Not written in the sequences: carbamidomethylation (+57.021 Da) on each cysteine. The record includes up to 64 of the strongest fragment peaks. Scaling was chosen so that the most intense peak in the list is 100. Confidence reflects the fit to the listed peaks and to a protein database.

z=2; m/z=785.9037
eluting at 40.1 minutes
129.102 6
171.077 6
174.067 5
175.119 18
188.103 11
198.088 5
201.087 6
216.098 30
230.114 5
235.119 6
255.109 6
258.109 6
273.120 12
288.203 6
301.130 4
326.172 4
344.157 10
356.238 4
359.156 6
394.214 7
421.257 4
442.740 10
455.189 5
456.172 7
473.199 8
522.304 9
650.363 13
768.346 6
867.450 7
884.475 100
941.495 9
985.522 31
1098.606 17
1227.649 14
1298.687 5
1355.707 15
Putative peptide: NTGAELTPHQTFVR, 99%
Modified residues: none
Elemental formula: C68H107N21O22
Calculated monoisotopic mass: 1569.7900 Da
Precursor mass error: +1.8 ppm
Protein's organism: Homo sapiens
Interpreted peaks: y1 175.12, a2 188.10, b2-18 198.09, AE internal 201.09, b2 216.10, QT internal 230.11, PH internal 235.12, b3-18 255.11, GAE internal 258.11, b3 273.12, b4 344.16, TGAE internal 359.16, y3 421.26, y7(2+) 442.74, b5-18 455.19, b5-17 456.17, b5 473.20, y4 522.30, y5 650.36, y7-17 867.45, y7 884.48, y8 985.52, y9 1098.61, y10 1227.65, y11 1298.69, y12 1355.71

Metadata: The biological material was derived from Homo sapiens. Sample conditions: clinical group: histologically normal; time: fetal; material: liver; extract: basic reversed-phase peptide fractionation; method: basic reversed-phase fractionation, LTQ Orbitrap Elite; fraction: 19. The peptide ions were fragmented by HCD.